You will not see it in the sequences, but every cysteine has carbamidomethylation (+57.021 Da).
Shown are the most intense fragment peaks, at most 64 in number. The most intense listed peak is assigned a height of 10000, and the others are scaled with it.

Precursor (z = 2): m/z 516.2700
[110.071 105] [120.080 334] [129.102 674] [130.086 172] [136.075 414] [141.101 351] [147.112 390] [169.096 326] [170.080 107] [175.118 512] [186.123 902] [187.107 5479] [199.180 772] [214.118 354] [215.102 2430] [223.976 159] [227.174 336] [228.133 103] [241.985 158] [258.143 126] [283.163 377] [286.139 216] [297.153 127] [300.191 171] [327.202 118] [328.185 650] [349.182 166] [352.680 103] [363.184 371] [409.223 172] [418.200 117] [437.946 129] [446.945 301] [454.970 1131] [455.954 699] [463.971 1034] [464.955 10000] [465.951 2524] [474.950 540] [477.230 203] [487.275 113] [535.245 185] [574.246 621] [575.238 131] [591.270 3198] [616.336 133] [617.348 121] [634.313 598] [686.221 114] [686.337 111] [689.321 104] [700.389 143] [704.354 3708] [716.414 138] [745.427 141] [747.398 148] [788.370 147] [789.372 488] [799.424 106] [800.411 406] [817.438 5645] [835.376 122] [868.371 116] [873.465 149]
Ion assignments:
817.438 y7
187.107 a2
704.354 y6
591.270 y5
215.102 b2
199.180 int(LL-CO)
129.102 y1-H2O
328.185 b3
574.246 y5-NH3
800.411 y7-NH3
147.112 y1
363.184 y3
227.174 int(LL)
477.230 y4
130.086 y1-NH3
409.223 y7^2
300.191 a3
258.143 y2-H2O
686.337 y6-H2O
799.424 y7-H2O
228.133 int(LN)
352.680 y6^2
Interpretation: N[Deamidated]VLLNNSEK, probability 0.99
PTMs: deamidation on N1; Molecular formula: C43H74N12O17; Calculated mass: 1030.5295 Da; Mass error: -3.9 ppm; Cleavages seen: 6 of 8; Precursor neutral mass: 1030.525 Da

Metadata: Sampled organism(s): Homo sapiens. Cleaved with trypsin. Fragmented by HCD.